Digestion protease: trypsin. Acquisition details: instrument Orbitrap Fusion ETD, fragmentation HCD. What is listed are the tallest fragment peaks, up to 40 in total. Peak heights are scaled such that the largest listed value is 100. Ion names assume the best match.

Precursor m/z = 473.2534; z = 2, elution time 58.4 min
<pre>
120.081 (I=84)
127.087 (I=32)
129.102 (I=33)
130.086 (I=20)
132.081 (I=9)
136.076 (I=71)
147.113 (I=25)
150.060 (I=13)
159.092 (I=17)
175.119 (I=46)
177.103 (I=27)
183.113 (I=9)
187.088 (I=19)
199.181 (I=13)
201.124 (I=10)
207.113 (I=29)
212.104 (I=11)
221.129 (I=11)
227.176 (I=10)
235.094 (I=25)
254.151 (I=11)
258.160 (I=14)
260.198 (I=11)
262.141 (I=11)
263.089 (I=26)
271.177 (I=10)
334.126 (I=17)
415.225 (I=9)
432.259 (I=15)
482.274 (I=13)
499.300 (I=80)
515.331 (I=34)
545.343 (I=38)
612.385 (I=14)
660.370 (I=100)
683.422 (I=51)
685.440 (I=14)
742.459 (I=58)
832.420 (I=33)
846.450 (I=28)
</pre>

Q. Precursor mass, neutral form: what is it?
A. 944.492 Da. Working: subtract the proton mass 1.00728 from the m/z, then multiply by 2.

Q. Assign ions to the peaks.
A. 499.300 -> y4, 683.422 -> y6, 175.119 -> y1, 832.420 -> y7, 263.089 -> b2, 235.094 -> a2, 334.126 -> b3, 612.385 -> y5, 482.274 -> y4-17, 271.177 -> y2-17

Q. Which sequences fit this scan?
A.
#1 LC[Methylthio]AIPNLR 99%

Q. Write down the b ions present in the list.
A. b2 and b3.

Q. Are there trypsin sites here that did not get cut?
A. The peptide contains none.